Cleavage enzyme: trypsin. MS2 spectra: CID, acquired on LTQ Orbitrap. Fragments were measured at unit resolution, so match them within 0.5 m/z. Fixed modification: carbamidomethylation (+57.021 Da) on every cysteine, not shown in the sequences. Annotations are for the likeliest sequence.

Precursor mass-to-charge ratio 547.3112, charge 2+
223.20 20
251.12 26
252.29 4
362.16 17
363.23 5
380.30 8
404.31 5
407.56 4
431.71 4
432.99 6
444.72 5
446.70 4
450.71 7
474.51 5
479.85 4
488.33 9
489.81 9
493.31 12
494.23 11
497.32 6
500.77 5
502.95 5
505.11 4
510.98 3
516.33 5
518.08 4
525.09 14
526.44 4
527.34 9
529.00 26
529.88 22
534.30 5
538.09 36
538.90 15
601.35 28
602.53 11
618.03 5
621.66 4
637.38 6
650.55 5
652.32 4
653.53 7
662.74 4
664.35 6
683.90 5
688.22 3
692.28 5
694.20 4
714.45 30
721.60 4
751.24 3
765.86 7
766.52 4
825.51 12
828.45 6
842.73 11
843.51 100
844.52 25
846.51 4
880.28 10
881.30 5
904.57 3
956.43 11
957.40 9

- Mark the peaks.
  223.20 (a2); 251.12 (b2); 362.16 (b3-H2O); 380.30 (b3); 493.31 (b4); 527.34 (y5-NH3); 538.09 (parent-H2O^2); 601.35 (y6); 602.53 (y6 iso1); 714.45 (y7); 825.51 (y8-H2O); 843.51 (y8); 844.52 (y8 iso1); 956.43 (y9)

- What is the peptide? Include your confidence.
  HIEIGAALNR - 99%